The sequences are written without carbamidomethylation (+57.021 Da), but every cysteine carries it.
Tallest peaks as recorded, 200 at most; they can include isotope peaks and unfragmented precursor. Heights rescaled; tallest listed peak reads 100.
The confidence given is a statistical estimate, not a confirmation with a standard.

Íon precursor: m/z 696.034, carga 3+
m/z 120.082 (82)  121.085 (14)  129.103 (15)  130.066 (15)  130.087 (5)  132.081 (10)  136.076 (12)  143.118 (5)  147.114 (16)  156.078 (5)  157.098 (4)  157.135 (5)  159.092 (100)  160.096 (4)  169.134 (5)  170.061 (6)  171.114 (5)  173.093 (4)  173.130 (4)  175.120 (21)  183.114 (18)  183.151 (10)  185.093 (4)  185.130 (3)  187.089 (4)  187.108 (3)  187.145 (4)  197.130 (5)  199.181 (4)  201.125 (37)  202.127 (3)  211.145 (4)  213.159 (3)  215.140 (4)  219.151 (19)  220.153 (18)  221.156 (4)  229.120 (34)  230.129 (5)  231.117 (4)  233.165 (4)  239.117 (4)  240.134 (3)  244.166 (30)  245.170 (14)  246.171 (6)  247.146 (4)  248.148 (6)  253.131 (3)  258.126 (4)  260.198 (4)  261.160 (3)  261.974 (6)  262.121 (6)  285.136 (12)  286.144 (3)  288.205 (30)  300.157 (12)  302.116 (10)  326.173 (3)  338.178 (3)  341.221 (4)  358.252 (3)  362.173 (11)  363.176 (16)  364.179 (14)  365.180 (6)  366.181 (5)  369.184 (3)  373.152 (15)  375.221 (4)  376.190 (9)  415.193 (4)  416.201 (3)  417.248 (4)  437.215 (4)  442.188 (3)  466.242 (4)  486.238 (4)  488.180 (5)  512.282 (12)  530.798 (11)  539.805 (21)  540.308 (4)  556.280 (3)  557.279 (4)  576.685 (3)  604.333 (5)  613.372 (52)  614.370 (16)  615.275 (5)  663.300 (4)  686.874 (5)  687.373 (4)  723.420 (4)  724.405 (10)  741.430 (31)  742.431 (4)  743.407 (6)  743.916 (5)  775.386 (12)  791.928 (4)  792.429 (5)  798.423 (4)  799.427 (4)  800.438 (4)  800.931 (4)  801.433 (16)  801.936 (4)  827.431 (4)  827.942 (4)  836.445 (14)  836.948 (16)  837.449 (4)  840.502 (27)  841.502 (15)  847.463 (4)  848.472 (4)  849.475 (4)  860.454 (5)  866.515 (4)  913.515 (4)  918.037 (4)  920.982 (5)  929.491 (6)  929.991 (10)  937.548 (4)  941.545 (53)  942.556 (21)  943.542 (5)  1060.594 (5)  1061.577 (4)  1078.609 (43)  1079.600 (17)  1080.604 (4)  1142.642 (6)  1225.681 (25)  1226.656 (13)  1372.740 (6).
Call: LDWADLFFHTVQPVELR
Est. probability: 99%
Other contenders: none
Formula: C99H144N24O26
Explained intensity: 61%
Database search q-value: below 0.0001
Observed mass: 2085.080 Da
Order taken from the database: L1-D2, P13-V14
Fragment matches: 175.120 y(1), 288.205 y(2), 417.248 y(3), 613.372 y(5), 741.430 y(6), 840.502 y(7), 941.545 y(8), 1078.609 y(9), 539.805 y(9)^2+, 1225.681 y(10), 1372.740 y(11), 686.874 y(11)^2+, 743.407 y(12)^2+, 800.931 y(13)^2+, 836.445 y(14)^2+, 929.491 y(15)^2+, 229.120 b(2), 415.193 b(3), 486.238 b(4), 723.420 y(6)-18, 724.405 y(6)-17, 1060.594 y(9)-18, 1061.577 y(9)-17, 530.798 y(9)-18^2+, 604.333 y(10)-18^2+, 791.928 y(13)-18^2+, 792.429 y(13)-17^2+, 920.982 y(15)-17^2+, 201.125 a(2), 169.134 internal-PV-28, 197.130 internal-PV, 230.129 internal-WA-28, 233.165 internal-LF-28, 239.117 internal-HT, 258.126 internal-WA, 261.160 internal-LF, 285.136 internal-FH, 300.157 internal-ADL, 302.116 internal-DW, 326.173 internal-PVE, 373.152 internal-DWA, 376.190 internal-DLF, 466.242 internal-HTVQ, 488.180 internal-DWAD, 120.082 immonium F, 159.092 immonium W, 121.085 immonium F isotope, 160.096 immonium W isotope, 202.127 a(2) isotope, 540.308 y(9)^2+ isotope, 614.370 y(5) isotope, 687.373 y(11)^2+ isotope, 742.431 y(6) isotope, 836.948 y(14)^2+ isotope, 837.449 y(14)^2+ 2nd isotope, 841.502 y(7) isotope, 929.991 y(15)^2+ isotope, 942.556 y(8) isotope

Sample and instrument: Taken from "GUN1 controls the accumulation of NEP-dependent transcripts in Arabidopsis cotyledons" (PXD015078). The specimen is from Arabidopsis thaliana. Sample details: strain: Col-0; genotype: wild type; material: seedlings (cotyledons); treatment: lincomycin; time: 6 days after sowing; extract: soluble protein fraction. Digestion: trypsin. Which instrument? Q Exactive.